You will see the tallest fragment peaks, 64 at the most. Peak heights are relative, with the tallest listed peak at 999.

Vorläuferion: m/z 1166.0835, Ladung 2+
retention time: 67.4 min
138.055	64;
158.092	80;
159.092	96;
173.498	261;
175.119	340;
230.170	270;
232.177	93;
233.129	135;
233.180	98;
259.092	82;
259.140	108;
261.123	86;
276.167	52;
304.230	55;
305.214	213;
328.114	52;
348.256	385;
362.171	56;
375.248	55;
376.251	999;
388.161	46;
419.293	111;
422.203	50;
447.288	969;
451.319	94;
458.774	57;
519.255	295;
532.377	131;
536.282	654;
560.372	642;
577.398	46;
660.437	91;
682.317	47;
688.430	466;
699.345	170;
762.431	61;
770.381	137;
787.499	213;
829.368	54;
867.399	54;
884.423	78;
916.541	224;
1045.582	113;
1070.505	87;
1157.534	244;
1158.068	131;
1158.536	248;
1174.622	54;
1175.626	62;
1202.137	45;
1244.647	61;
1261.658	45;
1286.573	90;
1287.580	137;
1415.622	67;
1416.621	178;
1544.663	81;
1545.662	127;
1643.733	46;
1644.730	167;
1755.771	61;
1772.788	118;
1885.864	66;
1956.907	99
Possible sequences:
1) (+304.21)-AALQVEEESWNAYPYTR (prob. 0.99)
Modifications: a TMTpro tag on the N-terminus; Theoretical neutral mass: 2330.1504 Da; Error: +0.9 ppm; Explained intensity: 79%; Backbone bonds with an ion: 15 of 16; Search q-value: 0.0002; Taxon: Rattus norvegicus; Neutral mass: 2330.152 Da; Order taken from the database: P14-Y15
Ion assignments: 158.092: y1-NH3 | 159.092: imm W | 175.119: y1 | 233.129: int(YP-CO) | 259.092: int(EE) | 259.140: y2-NH3 | 261.123: int(YP) | 276.167: y2 | 305.214: intact tag | 348.256: a1 | 362.171: int(PYT) | 376.251: b1 | 388.161: int(SWN) | 419.293: a2 | 422.203: y3-NH3 | 447.288: b2 | 519.255: y4-NH3 | 532.377: a3 | 536.282: y4 | 560.372: b3 | 660.437: a4 | 682.317: y5-NH3 | 688.430: b4 | 699.345: y5 | 770.381: y6 | 787.499: b5 | 867.399: y7-NH3 | 884.423: y7 | 916.541: b6 | 1045.582: b7 | 1070.505: y8 | 1157.534: y9 | 1158.536: y9 13C | 1174.622: b8 | 1175.626: b8 13C | 1261.658: b9 | 1286.573: y10 | 1287.580: y10 13C | 1415.622: y11 | 1544.663: y12 | 1545.662: y12 13C | 1643.733: y13

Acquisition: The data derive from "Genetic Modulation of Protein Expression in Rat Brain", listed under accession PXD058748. The biological material was derived from Rattus norvegicus. Conditions of this sample: material: whole brain. The proteins underwent trypsin digestion. Instrument: Orbitrap Fusion, HCD.